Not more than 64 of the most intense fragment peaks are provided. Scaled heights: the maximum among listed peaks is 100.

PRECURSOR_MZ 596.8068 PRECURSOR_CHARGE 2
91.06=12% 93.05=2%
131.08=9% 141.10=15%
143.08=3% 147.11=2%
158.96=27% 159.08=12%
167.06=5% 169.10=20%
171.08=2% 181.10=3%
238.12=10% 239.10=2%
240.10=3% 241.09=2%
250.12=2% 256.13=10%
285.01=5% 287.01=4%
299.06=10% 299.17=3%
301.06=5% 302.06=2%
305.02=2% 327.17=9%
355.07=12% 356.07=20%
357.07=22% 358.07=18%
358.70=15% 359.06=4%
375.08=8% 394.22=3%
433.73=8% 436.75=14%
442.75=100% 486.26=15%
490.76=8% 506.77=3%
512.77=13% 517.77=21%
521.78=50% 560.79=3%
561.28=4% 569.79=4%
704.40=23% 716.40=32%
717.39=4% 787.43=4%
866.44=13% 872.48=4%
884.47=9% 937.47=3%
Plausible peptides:
#1 ASPAPSK(+162.05)SASK 0.75
Precursor neutral mass: 1191.599 Da
What each peak is: y9++ = 517.77, y7+ = 866.44, b2+ = 159.08, b3-H2O+ = 238.12, b3+ = 256.13, a2+ = 131.08, b4+ = 327.17, y10++ = 561.28, y8+ = 937.47, a4+ = 299.17, y1+ = 147.11

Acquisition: In terms of species, the sample is from Arabidopsis thaliana. Conditions of this sample: material: seedling nuclei; time: 10 days old; genotype: DEK3 T313A-GFP (phospho-null); treatment: GFP immunoprecipitation; extract: anti-GFP pull-down of cross-linked nuclear extract. Digest: trypsin. MS instrument: Q Exactive | fragmentation: HCD.